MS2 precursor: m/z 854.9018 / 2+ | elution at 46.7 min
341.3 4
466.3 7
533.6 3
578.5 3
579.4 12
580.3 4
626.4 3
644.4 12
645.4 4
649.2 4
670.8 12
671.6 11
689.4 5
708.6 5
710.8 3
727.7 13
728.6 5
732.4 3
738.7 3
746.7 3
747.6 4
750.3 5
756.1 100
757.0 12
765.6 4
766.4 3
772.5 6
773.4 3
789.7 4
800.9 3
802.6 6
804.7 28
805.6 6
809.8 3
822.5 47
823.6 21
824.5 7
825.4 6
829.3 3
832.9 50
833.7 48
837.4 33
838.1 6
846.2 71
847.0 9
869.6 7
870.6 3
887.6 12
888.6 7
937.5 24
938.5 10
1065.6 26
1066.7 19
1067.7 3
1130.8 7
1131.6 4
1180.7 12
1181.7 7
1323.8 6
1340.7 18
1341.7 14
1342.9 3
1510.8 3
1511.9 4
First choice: TPGIC(cam)DKDGGELYQR (confident)
PTMs: carbamidomethylation on C5
Molecular formula: C71H113N21O26S
Monoisotopic mass: 1707.7886 Da
Precursor error: +0.2 ppm
Intensity explained: 65%
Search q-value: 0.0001
Protein match: Adenylate kinase (adk, P16304)
Residues: 146-160
Observed mass: 1707.789 Da
Residues the ladder does not order: Y13-R15
Peak identities:
  756.1 y13^2
  846.2 parent-H2O^2
  822.5 y7
  804.7 y14^2
  1065.6 y9
  937.5 y8
  823.6 y7 isotope
  1066.7 y9 isotope
  1340.7 y11
  1341.7 y11 isotope
  727.7 y12^2
  887.6 b8
  644.4 b6
  579.4 y4
  1180.7 y10
  670.8 y11^2
  938.5 y8 isotope
  869.6 b8-H2O
  888.6 b8 isotope
  1181.7 y10 isotope
  466.3 y3
  772.5 b7
  708.6 y5
  341.3 a4
  580.3 y4 isotope
  645.4 b6 isotope
  765.6 y6
  626.4 b6-H2O
  773.4 b7 isotope
  1510.8 y13

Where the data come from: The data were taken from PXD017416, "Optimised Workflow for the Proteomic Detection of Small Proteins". Sample: Bacillus subtilis subsp. subtilis str. 168. Proteolysis was carried out with trypsin. How were the ions fragmented? By CID. Fragments were measured at unit resolution, so match them within 0.5 m/z.